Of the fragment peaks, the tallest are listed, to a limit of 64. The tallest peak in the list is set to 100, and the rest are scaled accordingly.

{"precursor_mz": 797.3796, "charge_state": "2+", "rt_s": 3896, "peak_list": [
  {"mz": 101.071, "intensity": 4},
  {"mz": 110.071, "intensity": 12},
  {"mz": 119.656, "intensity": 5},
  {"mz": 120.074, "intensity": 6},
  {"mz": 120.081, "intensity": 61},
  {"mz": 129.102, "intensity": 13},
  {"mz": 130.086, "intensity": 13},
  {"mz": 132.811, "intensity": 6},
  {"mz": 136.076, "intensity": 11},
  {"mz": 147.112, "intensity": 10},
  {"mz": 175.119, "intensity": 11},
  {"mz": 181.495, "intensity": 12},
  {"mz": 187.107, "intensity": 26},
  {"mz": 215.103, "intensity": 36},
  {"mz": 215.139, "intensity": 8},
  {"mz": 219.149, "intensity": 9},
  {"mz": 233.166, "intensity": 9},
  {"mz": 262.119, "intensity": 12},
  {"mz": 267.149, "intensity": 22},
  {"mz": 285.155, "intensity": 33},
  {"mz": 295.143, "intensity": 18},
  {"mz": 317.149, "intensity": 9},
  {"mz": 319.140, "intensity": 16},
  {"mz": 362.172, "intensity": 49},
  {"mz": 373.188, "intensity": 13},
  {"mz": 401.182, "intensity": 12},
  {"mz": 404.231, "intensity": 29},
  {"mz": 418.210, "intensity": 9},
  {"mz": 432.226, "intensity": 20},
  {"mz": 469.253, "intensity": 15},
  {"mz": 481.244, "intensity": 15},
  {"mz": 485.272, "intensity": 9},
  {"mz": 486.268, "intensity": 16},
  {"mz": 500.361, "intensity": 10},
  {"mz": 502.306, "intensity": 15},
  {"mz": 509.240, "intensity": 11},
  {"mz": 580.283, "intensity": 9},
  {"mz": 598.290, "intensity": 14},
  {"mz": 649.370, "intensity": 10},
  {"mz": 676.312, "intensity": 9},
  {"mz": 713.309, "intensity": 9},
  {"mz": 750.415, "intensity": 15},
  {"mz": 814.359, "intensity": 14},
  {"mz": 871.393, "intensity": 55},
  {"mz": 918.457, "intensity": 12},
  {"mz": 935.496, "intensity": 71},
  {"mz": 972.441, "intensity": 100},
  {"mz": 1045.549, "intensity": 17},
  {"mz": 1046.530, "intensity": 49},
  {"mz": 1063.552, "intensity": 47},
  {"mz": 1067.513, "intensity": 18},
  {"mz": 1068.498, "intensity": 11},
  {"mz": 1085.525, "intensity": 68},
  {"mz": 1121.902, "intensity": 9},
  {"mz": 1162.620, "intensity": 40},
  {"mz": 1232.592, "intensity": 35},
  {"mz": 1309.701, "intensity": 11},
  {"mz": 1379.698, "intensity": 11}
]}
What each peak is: y9 (972.44), y10 (1085.53), imm. F (120.08), y8 (871.39), b3 (362.17), b2 (215.10), y11 (1232.59), a2 (187.11), internal FF-CO (267.15), y10-H2O (1067.51), internal FF (295.14), a4 (481.24), y4 (469.25), y5 (598.29), y1-H2O (129.10), y1-NH3 (130.09), imm. H (110.07), b4 (509.24), y10-NH3 (1068.50), y1 (147.11), y5-H2O (580.28), internal LT (215.14), imm. Q (101.07)
Proposed peptide: DVFFLTGTDEHGQK
ID confidence: very strong
Chemical formula: C71H104N18O24; Theoretical neutral mass: 1592.7471 Da; Share of listed intensity explained: 51%; Bonds covered: 8 of 13; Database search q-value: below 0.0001

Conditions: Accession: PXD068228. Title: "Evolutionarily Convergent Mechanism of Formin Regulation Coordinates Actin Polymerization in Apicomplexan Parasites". The origin of the sample is Toxoplasma gondii ME49. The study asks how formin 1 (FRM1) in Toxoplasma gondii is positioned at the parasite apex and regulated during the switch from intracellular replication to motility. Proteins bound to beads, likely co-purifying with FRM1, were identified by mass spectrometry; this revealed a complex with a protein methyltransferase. Experimental condition: strain: ME49; extract: in-gel tryptic digest. The proteins underwent trypsin digestion. The spectra were recorded on Orbitrap Eclipse.